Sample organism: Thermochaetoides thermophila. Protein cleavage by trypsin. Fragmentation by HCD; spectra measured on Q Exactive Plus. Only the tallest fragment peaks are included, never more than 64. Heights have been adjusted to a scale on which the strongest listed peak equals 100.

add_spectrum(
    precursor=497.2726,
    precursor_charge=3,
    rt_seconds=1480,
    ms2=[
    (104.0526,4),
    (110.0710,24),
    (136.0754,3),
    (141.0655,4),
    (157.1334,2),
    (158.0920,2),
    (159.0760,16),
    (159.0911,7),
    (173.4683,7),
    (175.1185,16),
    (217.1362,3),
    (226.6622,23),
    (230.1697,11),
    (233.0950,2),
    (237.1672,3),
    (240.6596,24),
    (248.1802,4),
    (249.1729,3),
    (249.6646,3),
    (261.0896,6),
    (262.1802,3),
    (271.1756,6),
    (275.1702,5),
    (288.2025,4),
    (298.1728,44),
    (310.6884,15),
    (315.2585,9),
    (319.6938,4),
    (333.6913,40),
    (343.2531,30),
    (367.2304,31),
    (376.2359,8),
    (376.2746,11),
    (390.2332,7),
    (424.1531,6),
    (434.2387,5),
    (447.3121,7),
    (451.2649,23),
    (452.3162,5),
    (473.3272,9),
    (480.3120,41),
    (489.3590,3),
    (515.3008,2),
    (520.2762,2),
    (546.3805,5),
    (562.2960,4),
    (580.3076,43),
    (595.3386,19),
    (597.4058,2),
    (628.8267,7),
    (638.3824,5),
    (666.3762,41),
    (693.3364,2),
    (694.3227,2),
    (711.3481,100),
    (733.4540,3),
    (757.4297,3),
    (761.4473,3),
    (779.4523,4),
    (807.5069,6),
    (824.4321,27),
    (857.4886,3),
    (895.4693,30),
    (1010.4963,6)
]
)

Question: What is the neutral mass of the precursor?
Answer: 1488.796 Da, from (m/z − 1.00728) × 3.

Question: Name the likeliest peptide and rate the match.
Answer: {"[TMT6plex]-IHN[Deamidated]AIMEYIR": 0.99}

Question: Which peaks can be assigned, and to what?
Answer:
  104.0526 imm. M
  110.0710 imm. H
  136.0754 imm. Y
  158.0920 y1-NH3
  175.1185 y1
  230.1697 tag ion
  233.0950 int. ME-CO
  240.6596 b2(2+)
  261.0896 int. ME
  271.1756 y2-NH3
  288.2025 y2
  298.1728 b3(2+)
  315.2585 a1
  333.6913 b4(2+)
  343.2531 b1
  390.2332 b5(2+)
  424.1531 int. MEY
  434.2387 y3-NH3
  451.2649 y3
  452.3162 a2
  480.3120 b2
  520.2762 b7(2+)
  562.2960 y4-H2O
  580.3076 y4
  595.3386 b3
  638.3824 a4
  666.3762 b4
  693.3364 y5-H2O
  694.3227 y5-NH3
  711.3481 y5
  761.4473 b5-H2O
  779.4523 b5
  824.4321 y6
  895.4693 y7
  1010.4963 y8

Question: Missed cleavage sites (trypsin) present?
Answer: It has none.

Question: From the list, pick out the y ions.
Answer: y1, y2, y3, y4, y5, y6, y7 and y8.